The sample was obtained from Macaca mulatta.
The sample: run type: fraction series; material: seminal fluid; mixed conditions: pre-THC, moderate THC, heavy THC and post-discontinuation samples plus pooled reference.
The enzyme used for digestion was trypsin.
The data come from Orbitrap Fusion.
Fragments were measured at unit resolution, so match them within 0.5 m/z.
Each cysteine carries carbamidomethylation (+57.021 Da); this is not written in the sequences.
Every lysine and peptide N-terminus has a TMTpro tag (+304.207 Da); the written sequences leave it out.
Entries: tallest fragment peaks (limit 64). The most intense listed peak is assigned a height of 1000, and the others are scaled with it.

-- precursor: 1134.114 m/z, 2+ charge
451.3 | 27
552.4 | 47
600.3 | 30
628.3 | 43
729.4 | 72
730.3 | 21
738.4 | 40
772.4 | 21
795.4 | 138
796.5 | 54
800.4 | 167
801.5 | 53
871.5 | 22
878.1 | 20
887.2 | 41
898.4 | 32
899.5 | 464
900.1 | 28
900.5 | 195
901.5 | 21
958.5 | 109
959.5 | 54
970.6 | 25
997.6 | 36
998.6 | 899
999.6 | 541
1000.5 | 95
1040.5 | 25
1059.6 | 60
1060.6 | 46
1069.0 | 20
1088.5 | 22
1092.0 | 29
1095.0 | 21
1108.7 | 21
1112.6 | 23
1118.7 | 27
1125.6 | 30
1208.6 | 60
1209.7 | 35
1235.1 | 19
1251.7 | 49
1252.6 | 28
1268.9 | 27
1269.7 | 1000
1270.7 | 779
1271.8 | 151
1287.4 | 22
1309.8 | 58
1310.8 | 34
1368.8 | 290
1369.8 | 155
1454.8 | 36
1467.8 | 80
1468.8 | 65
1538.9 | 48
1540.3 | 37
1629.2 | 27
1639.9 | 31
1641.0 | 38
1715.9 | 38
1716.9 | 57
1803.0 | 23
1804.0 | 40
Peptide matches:
* CYTAVVPLTYGGETK	confident, 99%
Theoretical neutral mass: 2266.2165 Da
Matched intensity: 84%
Bond coverage: 12 of 14
Protein match: Joining chain of multimeric IgA and IgM (JCHAIN, A0A5F7ZI29)
Species: Macaca mulatta
Observed mass: 2266.213 Da
Order taken from the database: P7-L8, G12-E13
What each peak is: y1+ at 451.3; y2+ at 552.4; a2+ at 600.3; b2+ at 628.3; b3+ at 729.4; b3+ iso1 at 730.3; y4+ at 738.4; a4+ at 772.4; y5+ at 795.4; y5+ iso1 at 796.5; b4+ at 800.4; b4+ iso1 at 801.5; a5+ at 871.5; b5+ at 899.5; y6+ at 958.5; y6+ iso1 at 959.5; a6+ at 970.6; b6+ at 998.6; b6+ iso1 at 999.6; y7+ at 1059.6; y7+ iso1 at 1060.6; b8+ at 1208.6; b8+ iso1 at 1209.7; y9-H2O+ at 1251.7; y9+ at 1269.7; y9+ iso1 at 1270.7; b9+ at 1309.8; b9+ iso1 at 1310.8; y10+ at 1368.8; y10+ iso1 at 1369.8; b10-H2O+ at 1454.8; y11+ at 1467.8; y11+ iso1 at 1468.8; y12+ at 1538.9; y13+ at 1639.9; y13+ iso1 at 1641.0; b13+ at 1715.9; y14+ at 1803.0